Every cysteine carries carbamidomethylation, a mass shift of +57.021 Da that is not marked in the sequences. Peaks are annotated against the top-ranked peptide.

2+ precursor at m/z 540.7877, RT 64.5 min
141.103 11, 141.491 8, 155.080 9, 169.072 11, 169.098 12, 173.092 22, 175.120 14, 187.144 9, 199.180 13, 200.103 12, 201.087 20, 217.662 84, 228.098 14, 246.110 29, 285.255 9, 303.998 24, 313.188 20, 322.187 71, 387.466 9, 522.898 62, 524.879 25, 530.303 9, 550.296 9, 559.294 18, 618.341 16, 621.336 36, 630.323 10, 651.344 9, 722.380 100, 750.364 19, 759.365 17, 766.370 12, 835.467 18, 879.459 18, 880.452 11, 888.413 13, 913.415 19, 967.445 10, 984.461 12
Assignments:
175.12 y1
322.19 y2
550.30 y4
621.34 y5
722.38 y6
835.47 y7
246.11 b3
228.10 b3-H2O
Peptide: SGTITALDFR
Reliability: very high
Calculated mass: 1079.5611 Da | Error: -0.3 ppm | Explained intensity: 34% | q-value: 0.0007 | From protein: Electrogenic aspartate/glutamate antiporter SLC25A13, mitochondrial isoform X1 (slc25a13, A0AC58I1A9) | Residues: 173-182 | Taxon: Danio rerio | Neutral mass: 1079.561 Da | Order taken from the database: S1-T3, L7-D8

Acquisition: The sample derives from Danio rerio. Recorded for this sample: material: photoreceptor outer segments (retina); genotype: wild type sibling; time: adult, 5 months; extract: sucrose gradient enriched outer segments. The protease here was trypsin. How were the spectra acquired? On Q Exactive HF, using HCD.